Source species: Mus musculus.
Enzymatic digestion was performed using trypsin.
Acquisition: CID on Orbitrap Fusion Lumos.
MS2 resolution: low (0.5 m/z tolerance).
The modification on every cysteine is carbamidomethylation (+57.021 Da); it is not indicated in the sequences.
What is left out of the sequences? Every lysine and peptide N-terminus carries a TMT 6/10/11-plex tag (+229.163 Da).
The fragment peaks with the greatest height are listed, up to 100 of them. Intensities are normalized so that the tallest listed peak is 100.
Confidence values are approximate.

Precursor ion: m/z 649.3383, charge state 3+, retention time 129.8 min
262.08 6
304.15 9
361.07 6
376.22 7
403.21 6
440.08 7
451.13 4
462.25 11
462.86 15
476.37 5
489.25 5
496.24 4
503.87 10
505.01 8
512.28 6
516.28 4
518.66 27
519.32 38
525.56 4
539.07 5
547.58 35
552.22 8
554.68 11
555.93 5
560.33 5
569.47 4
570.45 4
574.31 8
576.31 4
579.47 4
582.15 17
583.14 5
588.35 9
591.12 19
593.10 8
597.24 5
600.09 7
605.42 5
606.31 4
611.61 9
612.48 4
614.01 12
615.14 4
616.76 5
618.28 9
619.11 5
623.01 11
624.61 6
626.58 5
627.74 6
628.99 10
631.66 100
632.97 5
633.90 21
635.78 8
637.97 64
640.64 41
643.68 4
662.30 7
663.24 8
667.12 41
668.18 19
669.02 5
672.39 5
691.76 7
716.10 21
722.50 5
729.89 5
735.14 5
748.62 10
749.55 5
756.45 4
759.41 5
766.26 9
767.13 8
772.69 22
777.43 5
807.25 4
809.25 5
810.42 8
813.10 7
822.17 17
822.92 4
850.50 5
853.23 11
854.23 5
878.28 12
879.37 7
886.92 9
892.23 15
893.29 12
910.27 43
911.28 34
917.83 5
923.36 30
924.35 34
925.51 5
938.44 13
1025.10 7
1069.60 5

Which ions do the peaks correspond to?
304.15 (y2), 451.13 (y3), 552.22 (y4), 667.12 (y5), 766.26 (y6), 853.23 (y7), 910.27 (y8), 662.30 (b3), 809.25 (b4), 923.36 (b5), 547.58 (b7++), 591.12 (b8++), 640.64 (b9++), 748.62 (b11++), 822.17 (b12++), 886.92 (b13++), 668.18 (y5 isotope), 854.23 (y7 isotope)

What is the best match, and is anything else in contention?
FVWFNIGSVDTFER
Posterior probability: 0.99
Also possible: -

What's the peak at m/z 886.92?
mz=886.92; ion=b13++; description=the first 13 residues (FVWFNIGSVDTFE), charge 2+

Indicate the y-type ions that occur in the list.
y2, y3, y4, y5, y6, y7 and y8.